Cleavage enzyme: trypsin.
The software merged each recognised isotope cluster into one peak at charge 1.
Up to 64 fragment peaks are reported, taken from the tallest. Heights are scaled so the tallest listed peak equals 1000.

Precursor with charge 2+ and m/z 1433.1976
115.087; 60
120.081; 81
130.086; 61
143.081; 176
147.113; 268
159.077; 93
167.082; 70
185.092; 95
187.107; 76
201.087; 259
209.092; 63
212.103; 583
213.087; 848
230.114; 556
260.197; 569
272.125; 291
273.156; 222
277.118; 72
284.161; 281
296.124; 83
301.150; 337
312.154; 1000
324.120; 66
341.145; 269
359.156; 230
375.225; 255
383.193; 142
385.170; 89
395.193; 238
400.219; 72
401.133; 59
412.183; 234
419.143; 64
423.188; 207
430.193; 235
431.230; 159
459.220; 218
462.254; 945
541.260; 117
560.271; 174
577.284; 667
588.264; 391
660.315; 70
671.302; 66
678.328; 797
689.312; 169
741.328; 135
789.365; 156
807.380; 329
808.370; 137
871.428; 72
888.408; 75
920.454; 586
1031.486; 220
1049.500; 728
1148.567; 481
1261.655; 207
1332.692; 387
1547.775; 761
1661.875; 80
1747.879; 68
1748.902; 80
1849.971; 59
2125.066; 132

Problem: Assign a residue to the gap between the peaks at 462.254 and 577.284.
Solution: Observed difference: 115.030. Matching residue: asparagine (N) with deamidation. Residue mass: 115.027.

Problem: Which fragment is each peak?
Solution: y1 +K (147.113), y2 +L (260.197), y3 +D (375.225), y4 +S (462.254), y5 +N(deam) (577.284), y6 +T (678.328), y7 +E (807.380), y8 +L (920.454), y9 +E (1049.500), y10 +V (1148.567), y11 +L (1261.655), y12 +A (1332.692), y14 +SQ (1547.775), y16 +SI (1747.879), y19 +FET (2125.066), b2 +AS (159.077), b3 +A (230.114), b4 +A (301.150), b5 +E (430.193), b9 (888.408), y1-NH3 (130.086), y6-H2O (660.315), y7-H2O (789.365), y9-H2O (1031.486), b3-H2O (212.103), b5-H2O (412.183), a4 (273.156), int. AA-CO (115.087), int. AA (143.081), int. PD-CO (185.092), int. AE (201.087), int. PD (213.087), int. AAE (272.125), int. FE (277.118), int. PDV (312.154), int. SAAE (359.156), int. ISQA (400.219), int. TN(deam)SD (419.143), int. PDVF (459.220), int. PDVFE (588.264), int. PDVFET (689.312), imm F (120.081)

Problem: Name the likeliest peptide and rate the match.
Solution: ASAAEPDVFETSISQALVELETN(deam)SDLK, 99%

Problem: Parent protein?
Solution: Small ribosomal subunit protein eS7 (RpS7, Q962S0, Spodoptera frugiperda), residues 8 to 34.

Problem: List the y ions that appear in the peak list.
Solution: y1, y2, y3, y4, y5, y6, y7, y8, y9, y10, y11, y12, y14, y16 and y19.